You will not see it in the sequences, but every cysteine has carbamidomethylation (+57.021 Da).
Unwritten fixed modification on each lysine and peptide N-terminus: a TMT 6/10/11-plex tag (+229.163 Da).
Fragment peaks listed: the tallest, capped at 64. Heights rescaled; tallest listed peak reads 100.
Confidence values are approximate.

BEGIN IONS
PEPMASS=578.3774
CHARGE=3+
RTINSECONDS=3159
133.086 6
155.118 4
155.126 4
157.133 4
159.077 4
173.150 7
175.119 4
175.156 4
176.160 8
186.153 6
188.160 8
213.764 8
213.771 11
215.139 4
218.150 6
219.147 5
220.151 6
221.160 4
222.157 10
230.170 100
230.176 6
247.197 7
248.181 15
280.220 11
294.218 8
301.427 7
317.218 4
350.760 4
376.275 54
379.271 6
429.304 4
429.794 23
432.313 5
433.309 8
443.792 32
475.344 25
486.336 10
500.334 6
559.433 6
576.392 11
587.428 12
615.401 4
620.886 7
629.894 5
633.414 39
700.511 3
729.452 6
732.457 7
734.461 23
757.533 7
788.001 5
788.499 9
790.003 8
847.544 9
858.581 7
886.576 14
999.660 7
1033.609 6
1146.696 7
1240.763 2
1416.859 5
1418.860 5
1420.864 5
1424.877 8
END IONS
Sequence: KLGELTGTVK
Est. probability: 0.99
PTMs: only the fixed ones | Calculated mass: 1732.1067 Da | Bonds covered: 9 of 9 | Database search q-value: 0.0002 | Protein's organism: Mus musculus | Measured neutral mass: 1732.110 Da
Peak identities: int. TG at 159.08; int. LT at 215.14; tag ion at 230.17; b1++ at 294.22; b2++ at 350.76; y1 at 376.28; b3++ at 379.27; b4++ at 443.79; y2 at 475.34; b5++ at 500.33; a1 at 559.43; y3 at 576.39; b1 at 587.43; y4-H2O at 615.40; b8-H2O++ at 620.89; b8++ at 629.89; y4 at 633.41; b2 at 700.51; y5 at 734.46; b3 at 757.53; y6 at 847.54; a4 at 858.58; b4 at 886.58; b5 at 999.66; y8 at 1033.61; y9 at 1146.70; b8-H2O at 1240.76

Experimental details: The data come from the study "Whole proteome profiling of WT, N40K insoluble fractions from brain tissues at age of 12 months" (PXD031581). The origin of the sample is Mus musculus. Recorded for this sample: run type: fraction series; material: hippocampus; time: 12 months of age; extract: RIPA-insoluble fraction (8 M urea, 2% SDS); tmt mix: wild type and N40K transgenic; fraction: 30. The peptides come from proteins digested with trypsin. Fragment spectra were generated by HCD and measured on Q Exactive HF.